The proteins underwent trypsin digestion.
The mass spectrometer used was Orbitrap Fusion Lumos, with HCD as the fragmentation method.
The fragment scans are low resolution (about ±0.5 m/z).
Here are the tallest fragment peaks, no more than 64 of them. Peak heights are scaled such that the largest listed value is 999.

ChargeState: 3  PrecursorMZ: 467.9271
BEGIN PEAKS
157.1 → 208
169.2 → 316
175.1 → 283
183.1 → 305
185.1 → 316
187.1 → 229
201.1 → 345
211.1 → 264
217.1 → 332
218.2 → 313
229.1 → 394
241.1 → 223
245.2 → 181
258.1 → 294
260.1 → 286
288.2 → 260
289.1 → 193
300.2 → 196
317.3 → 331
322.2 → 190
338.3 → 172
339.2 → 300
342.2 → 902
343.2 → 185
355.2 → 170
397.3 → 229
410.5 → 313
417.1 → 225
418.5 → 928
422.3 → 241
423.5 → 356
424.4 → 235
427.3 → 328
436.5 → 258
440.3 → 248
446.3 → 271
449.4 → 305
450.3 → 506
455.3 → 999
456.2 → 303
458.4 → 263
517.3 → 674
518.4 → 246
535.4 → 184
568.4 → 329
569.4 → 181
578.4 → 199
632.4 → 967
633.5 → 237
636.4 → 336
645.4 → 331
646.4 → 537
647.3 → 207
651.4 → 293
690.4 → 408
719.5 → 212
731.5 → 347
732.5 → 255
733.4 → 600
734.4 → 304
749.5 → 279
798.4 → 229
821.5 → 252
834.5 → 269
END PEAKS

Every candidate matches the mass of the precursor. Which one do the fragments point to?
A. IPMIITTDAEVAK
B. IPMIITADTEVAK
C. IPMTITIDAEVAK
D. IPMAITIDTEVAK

A
The number of matched b and y ions is 11 for A, 9 for B, 8 for C and 5 for D.

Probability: 99%
What each peak is: [(218.2, "y2"), (317.3, "y3"), (446.3, "y4"), (517.3, "y5"), (632.4, "y6"), (733.4, "y7"), (834.5, "y8"), (211.1, "b2"), (342.2, "b3"), (455.3, "b4"), (568.4, "b5"), (300.2, "y3-NH3"), (651.4, "b6-H2O"), (183.1, "a2"), (456.2, "b4 M+1"), (518.4, "y5 M+1"), (633.5, "y6 M+1"), (734.4, "y7 M+1")]